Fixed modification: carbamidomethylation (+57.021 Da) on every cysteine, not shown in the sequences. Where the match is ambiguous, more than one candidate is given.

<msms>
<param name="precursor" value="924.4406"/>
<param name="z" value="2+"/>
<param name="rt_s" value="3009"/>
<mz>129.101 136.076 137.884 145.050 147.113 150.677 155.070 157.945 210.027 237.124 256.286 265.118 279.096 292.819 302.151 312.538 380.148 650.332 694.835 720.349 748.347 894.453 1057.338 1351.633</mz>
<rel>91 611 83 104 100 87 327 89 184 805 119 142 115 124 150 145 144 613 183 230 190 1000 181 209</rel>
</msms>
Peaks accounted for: 147.11 -> y1 +K | 650.33 -> y5 | 894.45 -> y7 +PF | 265.12 -> b2 +TY | 380.15 -> b3 +D | 129.10 -> y1-H2O | 237.12 -> a2 | 279.10 -> internal YD | 302.15 -> internal PFG | 748.35 -> internal PFGPYW | 136.08 -> immonium Y
Assignment: TYDSSVAMVPFGPYWK
Certainty: 85%
Mods: none | Calculated mass: 1846.8600 Da | Precursor mass error: +3.6 ppm | Cleavages seen: 5 of 15 | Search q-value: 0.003 | Specificity: one end was not made by the enzyme | Order not fixed by the main ion series: T1-Y2, S4-V9, P10-F11, G12-W15

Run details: The sample is from Glycine max. Sample conditions: strain: Williams 82; material: stem; genotype: GmIFS2-YFP transgenic; treatment: Sclerotinia sclerotiorum infection; extract: anti-GFP co-immunoprecipitation. Enzymatic digestion was performed using trypsin. Acquired on Q Exactive.